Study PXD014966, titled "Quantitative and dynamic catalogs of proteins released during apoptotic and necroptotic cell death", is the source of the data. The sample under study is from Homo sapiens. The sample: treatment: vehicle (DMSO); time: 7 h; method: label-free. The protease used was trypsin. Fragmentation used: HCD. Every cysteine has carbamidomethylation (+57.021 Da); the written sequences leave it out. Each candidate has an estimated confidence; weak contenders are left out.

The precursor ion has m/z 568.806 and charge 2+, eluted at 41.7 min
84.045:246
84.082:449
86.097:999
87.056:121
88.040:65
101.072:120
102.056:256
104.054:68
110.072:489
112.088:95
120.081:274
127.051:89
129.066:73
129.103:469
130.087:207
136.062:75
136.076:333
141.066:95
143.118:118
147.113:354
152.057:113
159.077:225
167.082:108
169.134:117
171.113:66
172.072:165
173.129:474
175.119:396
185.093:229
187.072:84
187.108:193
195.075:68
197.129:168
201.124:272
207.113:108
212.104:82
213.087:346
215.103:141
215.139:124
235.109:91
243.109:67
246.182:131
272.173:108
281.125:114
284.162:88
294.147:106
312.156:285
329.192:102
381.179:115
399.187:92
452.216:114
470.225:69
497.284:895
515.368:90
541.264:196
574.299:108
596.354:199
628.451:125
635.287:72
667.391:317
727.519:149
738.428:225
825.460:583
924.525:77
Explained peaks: 497.28 = y5; 825.46 = y9; 175.12 = y1; 213.09 = b2; 667.39 = y7; 312.16 = b3; 185.09 = a2; 738.43 = y8; 596.35 = y6; 541.26 = b6; 381.18 = b4-H2O; 452.22 = b5-H2O; 294.15 = b3-H2O; 329.19 = y3; 112.09 = imm R-NH3; 399.19 = b4; 284.16 = a3; 924.53 = y10; 470.23 = b5; 195.08 = b2-H2O; 88.04 = a1
Hits: {"DPVSAAVPAPGR": 0.99}
Mods: none
Calculated mass: 1135.5986 Da
Intensity explained: 36%
Cleavages seen: 8 of 11
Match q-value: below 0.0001
Protein match: Rho GTPase-activating protein 17 (ARHGAP17, Q68EM7)
Taxon: Homo sapiens
Precursor neutral mass: 1135.597 Da